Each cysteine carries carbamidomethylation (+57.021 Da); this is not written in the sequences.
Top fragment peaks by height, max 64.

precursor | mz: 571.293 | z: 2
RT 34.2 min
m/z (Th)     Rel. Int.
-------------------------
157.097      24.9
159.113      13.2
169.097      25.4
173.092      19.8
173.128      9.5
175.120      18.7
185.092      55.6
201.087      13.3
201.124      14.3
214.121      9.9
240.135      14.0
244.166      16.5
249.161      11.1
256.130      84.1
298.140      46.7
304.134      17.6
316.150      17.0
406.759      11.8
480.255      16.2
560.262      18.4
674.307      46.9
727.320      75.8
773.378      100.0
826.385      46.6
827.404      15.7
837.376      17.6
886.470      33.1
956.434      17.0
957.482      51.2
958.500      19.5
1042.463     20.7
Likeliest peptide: SPALVNCPQR [99%]
PTMs: only the fixed ones
Calculated mass: 1140.5710 Da
Bonds covered: 6 of 9
Neutral mass: 1140.571 Da
Order not shown by the fragments: S1-P2, C7-Q9
Marked peaks: 175.120 [y1] | 560.262 [y4] | 674.307 [y5] | 773.378 [y6] | 886.470 [y7] | 185.092 [b2] | 256.130 [b3] | 157.097 [a2] | 169.097 [PA internal] | 214.121 [VN internal]

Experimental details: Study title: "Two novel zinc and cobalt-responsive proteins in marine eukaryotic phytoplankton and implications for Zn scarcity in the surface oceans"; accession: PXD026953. Conditions of this sample: organism: Thalassiosira pseudonana; strain: CCMP1335; material: whole cells; treatment: cobalt added (no zinc); time: log phase; medium: EDTA-buffered trace metal seawater medium. The proteins had been digested by trypsin. Instrument: Q Exactive.